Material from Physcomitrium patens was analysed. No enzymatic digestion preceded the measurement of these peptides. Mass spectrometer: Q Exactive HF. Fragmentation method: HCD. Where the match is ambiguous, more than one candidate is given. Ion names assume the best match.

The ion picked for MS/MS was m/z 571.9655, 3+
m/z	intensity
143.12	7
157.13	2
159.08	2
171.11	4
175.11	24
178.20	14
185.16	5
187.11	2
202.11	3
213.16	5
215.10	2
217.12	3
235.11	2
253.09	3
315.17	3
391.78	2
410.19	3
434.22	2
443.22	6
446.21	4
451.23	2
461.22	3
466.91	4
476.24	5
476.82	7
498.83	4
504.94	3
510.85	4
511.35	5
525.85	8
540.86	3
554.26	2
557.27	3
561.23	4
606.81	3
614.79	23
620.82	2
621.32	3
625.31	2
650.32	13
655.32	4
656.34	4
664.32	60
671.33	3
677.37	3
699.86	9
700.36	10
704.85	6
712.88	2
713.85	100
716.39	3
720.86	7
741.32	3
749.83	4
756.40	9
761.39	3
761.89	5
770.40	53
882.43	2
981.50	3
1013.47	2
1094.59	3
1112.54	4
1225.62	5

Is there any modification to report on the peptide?
Negative.

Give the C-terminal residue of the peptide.
Glycine, symbol G.

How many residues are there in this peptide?
The peptide is 16 residues long.

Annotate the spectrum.
175.11,y2
315.17,b3
446.21,b4
561.23,b5
557.27,b10++
614.79,b11++
664.32,b12++
713.85,b13++
770.40,b14++
655.32,b12-H2O++
704.85,b13-H2O++
761.39,b14-H2O++
159.08,a2
185.16,internal VL-CO
187.11,internal DV-CO
213.16,internal VL
215.10,internal DV
253.09,internal HD
451.23,internal HDVV
761.89,b14-H2O++ M+1

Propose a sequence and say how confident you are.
{"DAKMDKSSIHDVVLVG": 0.99}

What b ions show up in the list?
b3, b4, b5, b10, b11, b12, b13 and b14.

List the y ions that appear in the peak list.
y2.

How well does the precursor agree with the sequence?
We calculate m/z 571.9662, so the error is -1.2 ppm.